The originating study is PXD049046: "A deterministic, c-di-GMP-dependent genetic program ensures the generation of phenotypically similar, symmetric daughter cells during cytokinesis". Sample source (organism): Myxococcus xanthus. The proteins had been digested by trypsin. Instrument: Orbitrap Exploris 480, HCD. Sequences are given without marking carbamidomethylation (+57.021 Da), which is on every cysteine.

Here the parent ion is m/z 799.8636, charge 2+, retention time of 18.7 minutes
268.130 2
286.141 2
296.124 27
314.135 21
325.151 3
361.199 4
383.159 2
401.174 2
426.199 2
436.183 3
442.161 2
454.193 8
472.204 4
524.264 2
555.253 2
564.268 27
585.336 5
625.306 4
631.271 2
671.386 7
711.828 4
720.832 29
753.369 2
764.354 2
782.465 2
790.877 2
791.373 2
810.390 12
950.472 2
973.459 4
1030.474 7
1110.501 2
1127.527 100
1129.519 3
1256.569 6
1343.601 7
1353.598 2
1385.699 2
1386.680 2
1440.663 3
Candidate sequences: {"ASPSEPGYGQTYWR": "99%"}
Modified residues: none | Intensity explained: 86% | Cleavages seen: 12 of 13 | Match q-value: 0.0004 | Specificity: one end was not made by the enzyme | Order not shown by the fragments: W13-R14
Annotated peaks:
mz,ion
296.124,int. PSE-H2O
314.135,int. PSE
325.151,b4-H2O
361.199,y2
454.193,b5-H2O
472.204,b5
524.264,y3
564.268,y9++
625.306,y4
631.271,int. PSEPGY
711.828,y12-H2O++
720.832,y12++
753.369,y5
764.354,y13++
810.390,y6
973.459,y7
1030.474,y8
1110.501,y9-NH3
1127.527,y9
1256.569,y10
1343.601,y11
1440.663,y12